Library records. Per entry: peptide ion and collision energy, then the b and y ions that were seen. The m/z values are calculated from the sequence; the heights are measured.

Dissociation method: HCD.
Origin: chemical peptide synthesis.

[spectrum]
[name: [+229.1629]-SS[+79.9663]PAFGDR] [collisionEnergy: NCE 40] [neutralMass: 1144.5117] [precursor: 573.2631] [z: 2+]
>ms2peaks
175.1190;1.00[y1] 317.2022;0.10[b1] 347.1674;0.04[y3] 484.2006;0.06[b2] 652.2905;0.06[b4] 662.3256;0.59[y6]

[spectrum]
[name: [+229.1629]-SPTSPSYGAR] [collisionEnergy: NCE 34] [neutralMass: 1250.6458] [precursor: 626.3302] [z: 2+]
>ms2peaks
175.1190;0.28[y1] 303.1775;0.03[y3] 317.2022;0.84[b1] 414.2550;0.02[b2] 466.2408;0.06[y4] 468.2327;0.03[y9++] 515.3027;0.11[b3] 602.3347;0.26[b4] 650.3256;0.18[y6] 737.3577;0.12[y7]
786.4195;0.13[b6] 838.4053;0.09[y8] 935.4581;1.00[y9] 949.4828;0.10[b7] 1006.5043;0.11[b8] 1077.5414;0.12[b9]

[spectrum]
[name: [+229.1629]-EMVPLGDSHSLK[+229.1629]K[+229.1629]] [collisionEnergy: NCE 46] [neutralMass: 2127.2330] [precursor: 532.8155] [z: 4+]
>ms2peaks
357.5744;0.01[y5+++] 359.2128;0.57[b1] 367.2704;0.03[y2++] 376.2757;0.13[y1] 423.8125;0.08[y3++] 467.3285;0.29[y4++] 490.2533;1.00[b2] 535.8580;0.08[y5++] 579.3740;0.09[y6++] 589.3217;0.86[b3]
665.3982;0.07[y8++] 686.3745;0.02[b4] 721.9402;0.03[y9++] 733.5336;0.04[y2] 799.4586;0.01[b5] 846.6177;0.02[y3] 856.4800;0.01[b6] 933.6497;0.04[y4] 971.5070;0.04[b7] 1058.5389;0.02[b8]

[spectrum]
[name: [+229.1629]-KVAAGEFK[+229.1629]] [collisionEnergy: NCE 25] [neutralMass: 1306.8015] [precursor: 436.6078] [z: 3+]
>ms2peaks
262.1757;0.14[y2++] 264.6890;0.06[b3++] 328.7183;0.08[b5++] 376.2757;0.81[y1] 390.7263;0.03[y5++] 393.2396;0.06[b6++] 457.3336;0.33[b2] 523.3442;1.00[y2] 528.3707;0.56[b3] 599.4078;0.25[b4]
652.3867;0.14[y3] 656.4293;0.17[b5] 709.4082;0.31[y4] 780.4453;0.08[y5] 785.4719;0.14[b6]

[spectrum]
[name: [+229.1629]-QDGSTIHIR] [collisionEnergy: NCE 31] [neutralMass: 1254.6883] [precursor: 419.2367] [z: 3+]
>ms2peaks
175.1190;0.64[y1] 213.1346;0.64[y3++] 288.2030;0.45[y2] 358.2288;0.16[b1] 425.2619;1.00[y3] 473.2557;0.35[b2] 530.2772;0.33[b3] 538.3460;0.44[y4] 617.3092;0.45[b4] 639.3937;0.10[y5]
718.3569;0.46[b5]

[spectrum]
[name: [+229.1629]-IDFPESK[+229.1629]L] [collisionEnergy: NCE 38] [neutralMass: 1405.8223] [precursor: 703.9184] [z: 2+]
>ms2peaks
132.1019;0.01[y1] 343.2543;0.22[b1] 401.7472;0.01[y5++] 458.2812;1.00[b2] 489.3598;0.08[y2] 576.3918;0.20[y3] 605.3496;0.25[b3] 638.3711;0.18[b7++] 702.4024;0.03[b4] 705.4344;0.05[y4]
802.4872;0.40[y5] 831.4450;0.07[b5] 918.4770;0.03[b6] 949.5556;0.27[y6] 1064.5825;0.16[y7]

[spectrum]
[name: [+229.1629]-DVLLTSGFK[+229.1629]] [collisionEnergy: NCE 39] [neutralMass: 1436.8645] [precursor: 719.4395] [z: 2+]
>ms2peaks
345.1971;1.00[b1] 376.2757;0.37[y1] 444.2656;0.79[b2] 523.3442;0.14[y2] 557.3496;0.85[b3] 580.3656;0.29[y3] 667.3976;0.36[y4] 670.4337;0.43[b4] 768.4453;0.51[y5] 771.4814;0.19[b5]
858.5134;0.06[b6] 881.5294;0.28[y6] 915.5349;0.07[b7] 994.6135;0.17[y7] 1062.6033;0.05[b8] 1093.6819;0.10[y8]